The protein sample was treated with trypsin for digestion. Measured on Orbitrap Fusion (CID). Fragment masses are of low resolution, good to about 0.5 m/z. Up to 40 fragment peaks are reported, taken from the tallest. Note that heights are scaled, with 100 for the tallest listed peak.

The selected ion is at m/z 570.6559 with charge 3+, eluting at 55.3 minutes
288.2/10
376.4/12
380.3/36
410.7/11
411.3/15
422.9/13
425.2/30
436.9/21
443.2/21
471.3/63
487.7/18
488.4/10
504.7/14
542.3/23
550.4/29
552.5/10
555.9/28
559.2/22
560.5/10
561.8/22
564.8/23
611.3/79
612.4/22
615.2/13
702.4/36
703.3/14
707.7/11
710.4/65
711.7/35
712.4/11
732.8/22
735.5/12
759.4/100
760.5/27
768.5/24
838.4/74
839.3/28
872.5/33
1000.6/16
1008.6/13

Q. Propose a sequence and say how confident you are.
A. (tmt)-VNMQGIQVWHLR (confidence 99%)

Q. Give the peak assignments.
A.
288.2: y2
425.2: y3
611.3: y4
710.4: y5
838.4: y6
1008.6: y8
504.7: y8(2+)
443.2: b2
702.4: b4
759.4: b5
872.5: b6
436.9: b6(2+)
1000.6: b7
550.4: b8(2+)
711.7: b10(2+)
768.5: b11(2+)
564.8: prec-H2O(3+)
612.4: y4 isotope
703.3: b4 isotope
760.5: b5 isotope
839.3: y6 isotope

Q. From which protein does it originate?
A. Outer membrane protein Slp (slp, P37194), residues 136 to 147.

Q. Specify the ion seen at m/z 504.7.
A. At m/z 504.7: y8(2+), corresponding to the last 8 residues (GIQVWHLR), charge 2+.

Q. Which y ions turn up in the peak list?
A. y2, y3, y4, y5, y6 and y8.

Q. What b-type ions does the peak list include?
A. b2, b4, b5, b6, b7, b8, b10 and b11.